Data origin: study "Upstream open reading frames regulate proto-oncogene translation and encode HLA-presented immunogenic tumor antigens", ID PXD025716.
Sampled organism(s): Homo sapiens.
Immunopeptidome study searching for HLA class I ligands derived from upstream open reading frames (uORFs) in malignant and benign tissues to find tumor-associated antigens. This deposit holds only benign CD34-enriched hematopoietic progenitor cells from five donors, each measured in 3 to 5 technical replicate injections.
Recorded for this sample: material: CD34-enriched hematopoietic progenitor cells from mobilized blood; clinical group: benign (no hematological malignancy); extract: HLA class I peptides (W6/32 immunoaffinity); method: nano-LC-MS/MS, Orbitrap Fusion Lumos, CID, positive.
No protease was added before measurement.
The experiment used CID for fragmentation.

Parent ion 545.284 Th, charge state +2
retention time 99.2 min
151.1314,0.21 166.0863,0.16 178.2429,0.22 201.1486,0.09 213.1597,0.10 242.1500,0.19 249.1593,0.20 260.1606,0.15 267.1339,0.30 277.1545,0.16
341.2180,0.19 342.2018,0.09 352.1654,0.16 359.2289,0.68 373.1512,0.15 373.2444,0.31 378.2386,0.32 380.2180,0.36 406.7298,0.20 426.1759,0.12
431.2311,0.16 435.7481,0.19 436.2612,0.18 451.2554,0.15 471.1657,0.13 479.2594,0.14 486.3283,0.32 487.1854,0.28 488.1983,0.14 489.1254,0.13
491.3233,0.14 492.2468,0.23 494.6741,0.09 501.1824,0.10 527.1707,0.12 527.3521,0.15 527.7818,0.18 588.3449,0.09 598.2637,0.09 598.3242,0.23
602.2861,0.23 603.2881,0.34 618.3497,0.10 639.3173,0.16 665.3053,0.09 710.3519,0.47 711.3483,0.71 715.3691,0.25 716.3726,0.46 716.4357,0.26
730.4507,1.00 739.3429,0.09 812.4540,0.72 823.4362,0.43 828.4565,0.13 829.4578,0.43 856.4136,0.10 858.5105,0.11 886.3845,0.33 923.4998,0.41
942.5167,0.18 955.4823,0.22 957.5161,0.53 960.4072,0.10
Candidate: TYNIFAITF
Confidence: 99%
Modifications: none
Elemental formula: C54H76N10O14
Monoisotopic mass: 1088.5542 Da
Explained intensity: 16%
Bond coverage: 5 of 8
Protein match: E3 ubiquitin-protein ligase UBR2 (UBR2, Q8IWV8)
Location: 191-199
Residues the ladder does not order: T1-I4
Labelled peaks: y1 166.0863; y2 267.1339; y3 380.2180; y4 451.2554; y5 598.3242; b4 492.2468; b5 639.3173; b6 710.3519; b7 823.4362